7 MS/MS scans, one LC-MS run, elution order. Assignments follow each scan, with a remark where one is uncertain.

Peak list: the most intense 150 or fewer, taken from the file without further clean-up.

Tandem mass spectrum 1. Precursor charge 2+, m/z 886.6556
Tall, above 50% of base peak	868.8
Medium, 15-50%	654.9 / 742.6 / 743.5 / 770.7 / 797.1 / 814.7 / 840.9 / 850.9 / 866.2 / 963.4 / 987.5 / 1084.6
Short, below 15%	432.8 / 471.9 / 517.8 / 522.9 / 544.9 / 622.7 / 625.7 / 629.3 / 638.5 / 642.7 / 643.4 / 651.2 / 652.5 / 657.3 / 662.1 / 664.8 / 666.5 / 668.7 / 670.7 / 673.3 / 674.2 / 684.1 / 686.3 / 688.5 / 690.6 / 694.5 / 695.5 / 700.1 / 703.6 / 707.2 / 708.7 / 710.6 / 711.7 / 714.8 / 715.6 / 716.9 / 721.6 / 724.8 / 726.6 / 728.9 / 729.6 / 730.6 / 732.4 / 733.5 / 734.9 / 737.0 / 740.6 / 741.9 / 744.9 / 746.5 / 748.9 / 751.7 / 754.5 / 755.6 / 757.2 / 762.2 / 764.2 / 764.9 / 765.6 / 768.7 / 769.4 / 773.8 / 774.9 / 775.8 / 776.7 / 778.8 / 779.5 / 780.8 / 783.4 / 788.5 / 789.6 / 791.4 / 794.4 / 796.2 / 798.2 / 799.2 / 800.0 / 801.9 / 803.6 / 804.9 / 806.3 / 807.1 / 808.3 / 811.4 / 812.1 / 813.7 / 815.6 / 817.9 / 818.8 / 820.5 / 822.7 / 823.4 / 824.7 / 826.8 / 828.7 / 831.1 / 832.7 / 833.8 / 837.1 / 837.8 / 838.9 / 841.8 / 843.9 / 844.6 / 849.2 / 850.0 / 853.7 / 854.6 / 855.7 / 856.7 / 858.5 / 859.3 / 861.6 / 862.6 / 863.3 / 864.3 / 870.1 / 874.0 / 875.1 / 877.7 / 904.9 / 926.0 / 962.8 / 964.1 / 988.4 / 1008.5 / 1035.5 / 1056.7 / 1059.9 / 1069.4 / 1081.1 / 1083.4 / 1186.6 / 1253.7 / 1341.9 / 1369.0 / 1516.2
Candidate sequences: not identified

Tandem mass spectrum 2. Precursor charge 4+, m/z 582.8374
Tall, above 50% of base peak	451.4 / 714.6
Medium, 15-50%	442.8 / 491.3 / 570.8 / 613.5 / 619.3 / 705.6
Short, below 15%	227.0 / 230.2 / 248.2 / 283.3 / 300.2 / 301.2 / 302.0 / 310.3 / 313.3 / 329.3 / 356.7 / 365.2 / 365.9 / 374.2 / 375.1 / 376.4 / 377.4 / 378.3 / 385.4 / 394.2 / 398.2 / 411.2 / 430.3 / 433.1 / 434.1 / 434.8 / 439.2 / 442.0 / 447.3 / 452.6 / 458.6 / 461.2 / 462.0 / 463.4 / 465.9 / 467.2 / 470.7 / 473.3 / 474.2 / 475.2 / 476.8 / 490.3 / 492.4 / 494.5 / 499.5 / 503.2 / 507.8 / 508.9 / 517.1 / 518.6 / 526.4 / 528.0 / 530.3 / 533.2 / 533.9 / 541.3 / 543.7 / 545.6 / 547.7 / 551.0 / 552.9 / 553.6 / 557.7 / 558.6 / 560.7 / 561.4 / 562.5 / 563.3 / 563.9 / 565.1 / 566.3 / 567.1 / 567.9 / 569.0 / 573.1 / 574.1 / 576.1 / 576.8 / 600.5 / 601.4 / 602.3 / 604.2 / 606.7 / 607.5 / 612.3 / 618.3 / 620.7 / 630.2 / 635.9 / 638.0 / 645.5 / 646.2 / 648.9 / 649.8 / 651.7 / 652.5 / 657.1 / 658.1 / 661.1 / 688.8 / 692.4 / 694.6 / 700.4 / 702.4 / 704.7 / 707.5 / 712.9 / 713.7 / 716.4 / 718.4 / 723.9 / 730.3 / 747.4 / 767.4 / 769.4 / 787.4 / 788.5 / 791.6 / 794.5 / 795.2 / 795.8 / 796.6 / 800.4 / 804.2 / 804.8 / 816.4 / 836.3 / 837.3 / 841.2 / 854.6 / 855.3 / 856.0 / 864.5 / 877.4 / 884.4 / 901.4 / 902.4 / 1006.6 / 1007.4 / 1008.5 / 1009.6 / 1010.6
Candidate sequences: none found

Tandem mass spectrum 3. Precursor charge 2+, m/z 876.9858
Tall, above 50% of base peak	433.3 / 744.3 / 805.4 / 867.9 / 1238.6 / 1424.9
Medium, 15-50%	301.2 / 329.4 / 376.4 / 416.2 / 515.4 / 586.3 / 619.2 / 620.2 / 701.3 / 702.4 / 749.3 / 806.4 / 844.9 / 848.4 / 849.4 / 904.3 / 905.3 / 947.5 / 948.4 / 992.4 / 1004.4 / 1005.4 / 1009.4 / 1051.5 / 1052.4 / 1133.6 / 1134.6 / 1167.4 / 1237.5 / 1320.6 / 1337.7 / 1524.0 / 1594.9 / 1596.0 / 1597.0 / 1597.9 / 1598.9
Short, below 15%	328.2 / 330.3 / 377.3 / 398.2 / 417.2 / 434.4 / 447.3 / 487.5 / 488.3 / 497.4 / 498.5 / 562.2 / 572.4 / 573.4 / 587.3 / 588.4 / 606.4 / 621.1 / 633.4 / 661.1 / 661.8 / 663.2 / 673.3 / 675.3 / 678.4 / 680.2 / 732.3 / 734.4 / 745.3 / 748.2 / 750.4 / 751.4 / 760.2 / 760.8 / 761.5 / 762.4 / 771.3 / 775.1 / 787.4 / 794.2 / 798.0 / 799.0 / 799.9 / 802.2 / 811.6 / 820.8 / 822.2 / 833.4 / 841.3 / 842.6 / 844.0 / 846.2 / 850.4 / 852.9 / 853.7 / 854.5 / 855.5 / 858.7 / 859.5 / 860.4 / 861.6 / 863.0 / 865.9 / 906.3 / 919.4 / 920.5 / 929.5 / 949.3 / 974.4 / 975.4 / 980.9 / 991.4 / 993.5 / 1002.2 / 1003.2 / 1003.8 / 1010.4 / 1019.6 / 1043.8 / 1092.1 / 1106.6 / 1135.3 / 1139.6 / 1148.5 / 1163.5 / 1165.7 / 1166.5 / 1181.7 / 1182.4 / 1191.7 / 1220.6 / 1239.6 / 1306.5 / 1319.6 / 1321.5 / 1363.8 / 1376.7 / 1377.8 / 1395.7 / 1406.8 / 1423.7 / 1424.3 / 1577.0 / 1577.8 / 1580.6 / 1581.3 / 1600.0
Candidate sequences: none found

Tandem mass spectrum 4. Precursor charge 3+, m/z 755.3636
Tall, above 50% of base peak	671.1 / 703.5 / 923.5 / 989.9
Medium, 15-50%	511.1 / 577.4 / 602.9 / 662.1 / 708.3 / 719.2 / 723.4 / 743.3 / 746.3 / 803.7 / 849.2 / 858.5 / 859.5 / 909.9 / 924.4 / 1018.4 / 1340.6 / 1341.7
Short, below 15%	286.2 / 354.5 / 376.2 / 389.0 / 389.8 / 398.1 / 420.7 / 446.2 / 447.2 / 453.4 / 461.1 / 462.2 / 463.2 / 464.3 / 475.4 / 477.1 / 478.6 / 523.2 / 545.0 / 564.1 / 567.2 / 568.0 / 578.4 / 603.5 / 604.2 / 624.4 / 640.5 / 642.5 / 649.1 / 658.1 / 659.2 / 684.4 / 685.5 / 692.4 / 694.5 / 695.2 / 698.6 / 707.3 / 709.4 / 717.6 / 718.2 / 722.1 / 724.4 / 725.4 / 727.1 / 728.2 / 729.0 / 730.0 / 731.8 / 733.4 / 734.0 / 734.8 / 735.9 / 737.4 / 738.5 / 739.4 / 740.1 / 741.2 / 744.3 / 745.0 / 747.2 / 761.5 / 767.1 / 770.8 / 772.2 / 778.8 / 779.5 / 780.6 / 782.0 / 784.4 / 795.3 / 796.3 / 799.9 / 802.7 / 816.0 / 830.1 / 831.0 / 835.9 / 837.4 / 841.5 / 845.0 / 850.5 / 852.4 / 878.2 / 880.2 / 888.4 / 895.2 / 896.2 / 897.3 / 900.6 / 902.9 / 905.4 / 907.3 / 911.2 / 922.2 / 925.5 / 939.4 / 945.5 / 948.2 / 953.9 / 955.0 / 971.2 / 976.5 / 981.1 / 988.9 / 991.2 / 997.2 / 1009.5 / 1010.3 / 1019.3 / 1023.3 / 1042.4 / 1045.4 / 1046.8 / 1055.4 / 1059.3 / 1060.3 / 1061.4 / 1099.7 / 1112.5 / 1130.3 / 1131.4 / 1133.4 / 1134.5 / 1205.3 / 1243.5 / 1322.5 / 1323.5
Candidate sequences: none found

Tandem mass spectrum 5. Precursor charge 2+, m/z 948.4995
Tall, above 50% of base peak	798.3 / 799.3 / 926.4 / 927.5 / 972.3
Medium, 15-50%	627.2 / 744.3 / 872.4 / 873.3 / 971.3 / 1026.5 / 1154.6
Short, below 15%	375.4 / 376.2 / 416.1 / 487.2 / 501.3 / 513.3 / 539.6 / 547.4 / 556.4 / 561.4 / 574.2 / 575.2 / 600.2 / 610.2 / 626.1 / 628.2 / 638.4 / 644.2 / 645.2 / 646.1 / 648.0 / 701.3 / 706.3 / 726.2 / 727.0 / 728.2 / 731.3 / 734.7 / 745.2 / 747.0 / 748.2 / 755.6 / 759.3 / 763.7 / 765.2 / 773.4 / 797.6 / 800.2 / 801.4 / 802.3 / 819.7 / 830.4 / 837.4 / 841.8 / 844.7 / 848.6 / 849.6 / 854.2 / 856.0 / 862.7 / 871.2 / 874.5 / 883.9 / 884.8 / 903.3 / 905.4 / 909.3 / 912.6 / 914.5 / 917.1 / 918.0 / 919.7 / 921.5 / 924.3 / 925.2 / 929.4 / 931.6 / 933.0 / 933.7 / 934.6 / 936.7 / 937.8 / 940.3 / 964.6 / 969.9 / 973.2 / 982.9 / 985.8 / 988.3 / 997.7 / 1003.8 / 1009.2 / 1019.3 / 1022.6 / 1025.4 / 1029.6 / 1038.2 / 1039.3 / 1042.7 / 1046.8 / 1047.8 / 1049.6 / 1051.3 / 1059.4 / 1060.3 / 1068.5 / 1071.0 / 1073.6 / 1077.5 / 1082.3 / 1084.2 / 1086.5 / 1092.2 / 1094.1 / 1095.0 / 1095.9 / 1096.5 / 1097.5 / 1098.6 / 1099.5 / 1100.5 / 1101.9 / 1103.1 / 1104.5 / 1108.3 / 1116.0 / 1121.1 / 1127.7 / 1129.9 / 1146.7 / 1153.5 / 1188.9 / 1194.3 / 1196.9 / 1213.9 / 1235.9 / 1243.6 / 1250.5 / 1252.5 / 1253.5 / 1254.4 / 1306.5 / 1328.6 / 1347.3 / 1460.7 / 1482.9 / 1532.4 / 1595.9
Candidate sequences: no confident match

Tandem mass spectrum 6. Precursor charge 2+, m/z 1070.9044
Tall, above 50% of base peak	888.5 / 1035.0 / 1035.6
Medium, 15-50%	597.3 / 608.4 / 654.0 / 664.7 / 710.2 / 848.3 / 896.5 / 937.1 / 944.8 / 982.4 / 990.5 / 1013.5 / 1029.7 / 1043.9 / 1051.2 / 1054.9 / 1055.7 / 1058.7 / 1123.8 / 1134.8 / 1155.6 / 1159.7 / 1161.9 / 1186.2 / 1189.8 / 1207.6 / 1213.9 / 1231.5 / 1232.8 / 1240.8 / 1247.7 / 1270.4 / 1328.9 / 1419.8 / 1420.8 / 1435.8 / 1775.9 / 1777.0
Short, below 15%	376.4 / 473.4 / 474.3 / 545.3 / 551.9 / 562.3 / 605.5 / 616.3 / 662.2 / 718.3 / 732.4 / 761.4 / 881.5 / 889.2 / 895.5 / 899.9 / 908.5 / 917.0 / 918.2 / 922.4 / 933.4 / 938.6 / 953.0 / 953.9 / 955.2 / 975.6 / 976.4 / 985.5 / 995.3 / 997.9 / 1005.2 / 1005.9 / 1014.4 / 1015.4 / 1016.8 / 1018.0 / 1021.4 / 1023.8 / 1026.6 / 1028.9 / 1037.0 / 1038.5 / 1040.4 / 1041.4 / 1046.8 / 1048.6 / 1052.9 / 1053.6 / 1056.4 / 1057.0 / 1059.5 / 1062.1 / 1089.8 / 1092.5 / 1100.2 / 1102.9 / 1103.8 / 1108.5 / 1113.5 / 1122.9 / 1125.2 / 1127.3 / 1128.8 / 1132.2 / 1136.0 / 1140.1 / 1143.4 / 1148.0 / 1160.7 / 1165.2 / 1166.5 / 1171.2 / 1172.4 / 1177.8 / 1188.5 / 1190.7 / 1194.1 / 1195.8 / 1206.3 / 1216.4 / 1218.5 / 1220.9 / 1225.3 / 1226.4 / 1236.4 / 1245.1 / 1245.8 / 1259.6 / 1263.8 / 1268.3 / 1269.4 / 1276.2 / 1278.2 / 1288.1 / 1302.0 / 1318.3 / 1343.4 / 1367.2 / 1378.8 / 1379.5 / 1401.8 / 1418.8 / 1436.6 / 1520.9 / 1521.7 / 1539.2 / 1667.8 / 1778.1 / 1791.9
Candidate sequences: not identified

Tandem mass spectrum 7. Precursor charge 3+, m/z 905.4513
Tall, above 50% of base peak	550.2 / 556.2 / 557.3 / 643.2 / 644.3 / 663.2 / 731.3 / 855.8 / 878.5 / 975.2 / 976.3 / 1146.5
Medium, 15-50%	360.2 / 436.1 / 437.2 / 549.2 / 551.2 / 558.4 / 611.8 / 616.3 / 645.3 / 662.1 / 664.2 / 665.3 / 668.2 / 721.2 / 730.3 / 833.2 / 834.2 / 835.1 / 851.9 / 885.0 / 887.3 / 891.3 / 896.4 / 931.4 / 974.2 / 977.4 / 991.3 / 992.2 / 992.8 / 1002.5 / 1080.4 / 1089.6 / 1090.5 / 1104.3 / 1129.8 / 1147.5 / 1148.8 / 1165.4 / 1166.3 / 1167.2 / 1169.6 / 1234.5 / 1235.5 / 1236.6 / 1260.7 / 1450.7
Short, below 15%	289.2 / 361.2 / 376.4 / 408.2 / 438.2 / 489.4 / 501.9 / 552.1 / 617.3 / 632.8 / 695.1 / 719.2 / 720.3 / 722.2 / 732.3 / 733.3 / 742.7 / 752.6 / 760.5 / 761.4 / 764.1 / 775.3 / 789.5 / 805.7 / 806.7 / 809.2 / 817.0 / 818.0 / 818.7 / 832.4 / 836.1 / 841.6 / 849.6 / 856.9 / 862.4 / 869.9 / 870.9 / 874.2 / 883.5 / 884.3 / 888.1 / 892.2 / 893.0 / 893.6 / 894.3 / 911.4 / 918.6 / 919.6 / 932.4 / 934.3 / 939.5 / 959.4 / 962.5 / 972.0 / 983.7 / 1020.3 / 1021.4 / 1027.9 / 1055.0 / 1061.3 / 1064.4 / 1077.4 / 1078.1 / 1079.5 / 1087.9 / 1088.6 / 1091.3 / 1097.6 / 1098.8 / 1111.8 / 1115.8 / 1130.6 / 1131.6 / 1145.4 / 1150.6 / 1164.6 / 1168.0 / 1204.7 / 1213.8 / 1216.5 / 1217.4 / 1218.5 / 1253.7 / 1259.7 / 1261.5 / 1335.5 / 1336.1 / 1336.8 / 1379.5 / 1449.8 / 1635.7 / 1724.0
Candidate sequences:
  [TMT6plex]-LLFDGGVAYGIDC[Carbamidomethyl]LLM[Oxidation]DPTEGGR (99%)
Elemental formula: C116[13C]4H189N28[15N]O38S2
Fragment matches: 289.2 y3 +GGR | 616.3 y6 +PTE | 731.3 y7 +D | 878.5 y8 +M[Oxidation] | 991.3 y9 +L | 1104.3 y10 +L | 632.8 y11(2+) +C[Carbamidomethyl] | 1379.5 y12 +D | 832.4 b6 | 931.4 b7 +V | 1002.5 b8 +A | 1165.4 b9 +Y | 1450.7 b12 +GID | 1724.0 b14 +C[Carbamidomethyl]L | 862.4 b14(2+) | 992.8 b16(2+) +LM[Oxidation] | 1098.8 b18(2+) +DP | 1213.8 b20(2+) +TE | 983.7 b16-H2O(2+) | 775.3 y14(2+) or b5 | 1204.7 b10-H2O or b20-H2O(2+) | 617.3 y6 13C | 732.3 y7 13C | 932.4 b7 13C | 1166.3 b9 13C

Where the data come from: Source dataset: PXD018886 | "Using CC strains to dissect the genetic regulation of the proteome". Organism of origin: Mus musculus. Recorded for this sample: material: liver; strain: Collaborative Cross inbred strains (mixed); mixed: 10 Collaborative Cross mice of both sexes plus pooled reference channel. Digestion of the proteins employed trypsin. Acquired on Orbitrap Fusion Lumos with CID. Expect fragment mass errors of up to 0.5 m/z.